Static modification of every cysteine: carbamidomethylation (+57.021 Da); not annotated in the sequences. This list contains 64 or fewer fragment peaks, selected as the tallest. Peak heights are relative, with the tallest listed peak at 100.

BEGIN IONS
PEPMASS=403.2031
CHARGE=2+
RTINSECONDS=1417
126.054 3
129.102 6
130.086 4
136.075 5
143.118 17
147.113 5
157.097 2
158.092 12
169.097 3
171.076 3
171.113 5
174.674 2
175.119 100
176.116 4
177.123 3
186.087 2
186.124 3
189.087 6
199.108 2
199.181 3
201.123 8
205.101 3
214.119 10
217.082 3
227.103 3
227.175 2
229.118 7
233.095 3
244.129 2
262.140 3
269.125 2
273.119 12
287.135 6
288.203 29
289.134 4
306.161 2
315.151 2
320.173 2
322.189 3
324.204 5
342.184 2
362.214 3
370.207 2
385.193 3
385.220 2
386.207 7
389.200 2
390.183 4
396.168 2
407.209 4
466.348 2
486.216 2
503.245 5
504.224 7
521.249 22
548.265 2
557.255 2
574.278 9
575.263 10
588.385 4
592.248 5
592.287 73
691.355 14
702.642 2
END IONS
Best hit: [Carbamyl]-AVANTMR
Conf.: confident
Mods: carbamylation on the N-terminus
Molecular formula: C31H56N12O11S
Calculated monoisotopic mass: 804.3912 Da
Matched intensity: 65%
Cleavages seen: 6 of 6
Organism: Homo sapiens
Precursor neutral mass: 804.392 Da
Assignments: int VA-CO at 143.118, y1-NH3 at 158.092, int VA at 171.113, y1 at 175.119, int AN at 186.087, a2 at 186.124, int TM-CO at 205.101, b2 at 214.119, int TM at 233.095, int ANT-H2O at 269.125, int ANT at 287.135, y2-NH3 at 289.134, y2 at 306.161, y3-H2O at 389.200, y3-NH3 at 390.183, y3 at 407.209, y4-H2O at 503.245, y4-NH3 at 504.224, y4 at 521.249, y5-H2O at 574.278, y5-NH3 at 575.263, y5 at 592.287, y6 at 691.355

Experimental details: The biological material was derived from Homo sapiens. Enzyme used for proteolysis: trypsin. How were the ions fragmented? By HCD.